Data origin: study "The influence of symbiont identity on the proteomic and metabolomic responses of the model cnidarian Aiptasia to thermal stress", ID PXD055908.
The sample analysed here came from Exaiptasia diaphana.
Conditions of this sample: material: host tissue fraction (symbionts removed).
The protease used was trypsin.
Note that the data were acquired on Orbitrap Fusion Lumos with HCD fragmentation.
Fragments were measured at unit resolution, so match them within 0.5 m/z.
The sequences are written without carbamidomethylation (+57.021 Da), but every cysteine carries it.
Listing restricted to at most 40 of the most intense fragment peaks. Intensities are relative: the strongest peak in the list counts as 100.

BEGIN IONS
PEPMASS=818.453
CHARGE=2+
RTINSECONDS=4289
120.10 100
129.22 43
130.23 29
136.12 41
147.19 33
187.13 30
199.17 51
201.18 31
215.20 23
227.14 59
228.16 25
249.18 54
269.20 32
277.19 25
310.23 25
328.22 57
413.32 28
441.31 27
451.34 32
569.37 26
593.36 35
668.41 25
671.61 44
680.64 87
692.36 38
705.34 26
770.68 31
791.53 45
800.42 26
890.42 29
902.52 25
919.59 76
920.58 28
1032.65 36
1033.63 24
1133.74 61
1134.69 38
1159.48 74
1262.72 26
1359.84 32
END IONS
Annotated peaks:
129.22: y1-H2O+
147.19: y1+
249.18: a2+
277.19: b2+
593.36: y5+
680.64: y12++
692.36: y6+
791.53: y7+
902.52: y8-NH3+
919.59: y8+
920.58: y8+ M+1
1032.65: y9+
1033.63: y9+ M+1
1133.74: y10+
1134.69: y10+ M+1
1262.72: y11+
1359.84: y12+
Peptide call: FEPETIQVVSLFVK
Estimated confidence: 0.99
Other contenders: none in contention
Modified residues: none | Monoisotopic mass: 1634.8920 Da | Explained intensity: 45% | Cleavages seen: 9 of 13 | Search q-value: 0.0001 | Stretches of unproven order: F1-E2, S10-V13